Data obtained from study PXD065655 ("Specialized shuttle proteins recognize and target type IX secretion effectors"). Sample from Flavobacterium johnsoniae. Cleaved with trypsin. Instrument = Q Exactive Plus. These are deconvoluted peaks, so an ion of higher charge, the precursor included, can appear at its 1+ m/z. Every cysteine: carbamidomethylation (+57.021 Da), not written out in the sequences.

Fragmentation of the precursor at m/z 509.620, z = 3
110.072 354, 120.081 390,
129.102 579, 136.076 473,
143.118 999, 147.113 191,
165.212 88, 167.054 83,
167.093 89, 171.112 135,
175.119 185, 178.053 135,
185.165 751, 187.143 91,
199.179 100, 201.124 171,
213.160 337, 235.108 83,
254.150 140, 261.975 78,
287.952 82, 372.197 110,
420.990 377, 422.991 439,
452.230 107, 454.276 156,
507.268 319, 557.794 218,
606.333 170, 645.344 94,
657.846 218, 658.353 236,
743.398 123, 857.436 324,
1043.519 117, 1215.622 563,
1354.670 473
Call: IVVTASVNHVAFNR
Certainty: 99%
Next best: n/a
Mods: none; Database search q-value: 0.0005; Measured neutral mass: 1525.838 Da; Residues the ladder does not order: I1-V2, S6-V7, A11-N13
Marked peaks:
110.07 → Imm-H
120.08 → Imm-F
143.12 → VA-CO internal
171.11 → VA internal
175.12 → y1
185.17 → a2
201.12 → VT internal
213.16 → b2
372.20 → y6++
507.27 → y4
557.79 → y10++
606.33 → y5
657.85 → y12++
658.35 → y12++ 13C
743.40 → y6
857.44 → y7
1043.52 → y9
1215.62 → y11